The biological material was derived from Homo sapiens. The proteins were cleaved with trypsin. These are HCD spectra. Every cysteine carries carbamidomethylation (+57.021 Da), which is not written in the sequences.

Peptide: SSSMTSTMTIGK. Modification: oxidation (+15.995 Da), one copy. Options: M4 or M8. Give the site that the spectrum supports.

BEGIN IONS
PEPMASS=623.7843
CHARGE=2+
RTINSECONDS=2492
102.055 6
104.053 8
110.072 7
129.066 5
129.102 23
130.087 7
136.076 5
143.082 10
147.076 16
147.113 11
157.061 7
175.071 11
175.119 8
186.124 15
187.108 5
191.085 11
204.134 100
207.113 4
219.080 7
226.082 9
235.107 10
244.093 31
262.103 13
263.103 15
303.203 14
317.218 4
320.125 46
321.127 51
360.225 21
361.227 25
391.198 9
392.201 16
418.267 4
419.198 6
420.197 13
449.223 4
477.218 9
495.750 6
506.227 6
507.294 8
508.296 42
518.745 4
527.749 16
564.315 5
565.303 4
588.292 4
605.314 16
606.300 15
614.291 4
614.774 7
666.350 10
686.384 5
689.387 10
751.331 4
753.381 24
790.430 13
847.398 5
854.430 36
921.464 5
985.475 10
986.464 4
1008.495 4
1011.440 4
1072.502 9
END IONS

M8 is the modified position, so the peptide reads SSSMTSTM(+15.99)TIGK. Placement on M8 fits y6 at 666.350, y7 at 753.381 and y8 at 854.430; placement on M4 does not.

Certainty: 99%
Peak identities:
104.053 imm. M
129.102 y1-H2O
130.087 y1-NH3
147.076 a2
147.113 y1
157.061 b2-H2O
175.071 b2
186.124 y2-H2O
187.108 y2-NH3
191.085 SM-CO internal
204.134 y2
219.080 SM internal
244.093 b3-H2O
262.103 b3
317.218 y3
418.267 y4
419.198 M(+15.99)TIG internal
527.749 y10-H2O++
565.303 y5
666.350 y6
689.387 y7-CH4SO
753.381 y7
790.430 y8-CH4SO
854.430 y8
985.475 y9
1072.502 y10